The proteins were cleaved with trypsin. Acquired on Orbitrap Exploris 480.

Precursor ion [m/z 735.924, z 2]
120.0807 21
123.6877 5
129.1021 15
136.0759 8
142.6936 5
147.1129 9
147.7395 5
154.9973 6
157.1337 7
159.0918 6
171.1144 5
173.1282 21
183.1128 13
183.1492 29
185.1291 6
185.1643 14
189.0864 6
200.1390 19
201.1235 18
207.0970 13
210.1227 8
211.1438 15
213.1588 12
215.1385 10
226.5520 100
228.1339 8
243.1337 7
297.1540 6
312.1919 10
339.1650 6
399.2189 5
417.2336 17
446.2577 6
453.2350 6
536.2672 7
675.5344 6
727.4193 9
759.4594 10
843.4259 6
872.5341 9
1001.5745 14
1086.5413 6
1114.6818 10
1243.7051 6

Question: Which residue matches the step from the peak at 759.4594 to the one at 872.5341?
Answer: The peaks are 113.0747 apart, matching leucine or isoleucine (L/I) with residue mass 113.0841.

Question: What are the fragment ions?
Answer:
y1	147.1129
y4	446.2577
y7	759.4594
y8	872.5341
y9	1001.5745
y10	1114.6818
y11	1243.7051
b2	228.1339
y1-H2O	129.1021
b2-H2O	210.1227
b3-H2O	339.1650
b4-NH3	453.2350
a2	200.1390
precursor-NH3²⁺	727.4193
LVDA internal	399.2189

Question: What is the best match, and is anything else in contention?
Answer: QVEIELTLVDALK (99%)

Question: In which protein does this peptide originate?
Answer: Type I glutamate--ammonia ligase (glnA, A0ABX5QTI6), residues 210 to 222.

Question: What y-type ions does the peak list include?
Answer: y1, y4, y7, y8, y9, y10 and y11.

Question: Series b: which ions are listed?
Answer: b2.